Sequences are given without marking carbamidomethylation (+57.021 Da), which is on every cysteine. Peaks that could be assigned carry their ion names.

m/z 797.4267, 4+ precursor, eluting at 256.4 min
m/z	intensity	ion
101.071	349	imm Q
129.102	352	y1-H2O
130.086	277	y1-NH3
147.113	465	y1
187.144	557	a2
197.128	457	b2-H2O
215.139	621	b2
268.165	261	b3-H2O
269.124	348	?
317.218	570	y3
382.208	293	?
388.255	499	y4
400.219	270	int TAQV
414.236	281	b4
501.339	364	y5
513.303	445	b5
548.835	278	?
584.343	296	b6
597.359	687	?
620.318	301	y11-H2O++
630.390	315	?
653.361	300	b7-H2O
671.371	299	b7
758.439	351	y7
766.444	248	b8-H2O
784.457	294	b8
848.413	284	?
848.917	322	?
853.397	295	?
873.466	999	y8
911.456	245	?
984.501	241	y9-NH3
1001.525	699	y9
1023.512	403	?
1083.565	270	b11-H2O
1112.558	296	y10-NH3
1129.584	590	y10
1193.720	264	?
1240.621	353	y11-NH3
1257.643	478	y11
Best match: LTAQVASLTSELTTLNATIQQQDQELAGLK via the M+1 peak (fairly confident, 90%)
Modified residues: none; Formula: C136H233N37O50; Monoisotopic mass: 3184.6827 Da; Matched intensity: 76%; Cleavages seen: 15 of 29; From protein: Nuclear mitotic apparatus protein 1 (NUMA1, Q14980); Order taken from the database: L1-T2, A3-Q4, T9-I19, Q24-E25, G28-L29

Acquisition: The sample comes from Homo sapiens. The sample: material: cell line; strain: PEO4. The digestion used trypsin. MS2 fragmentation method: HCD.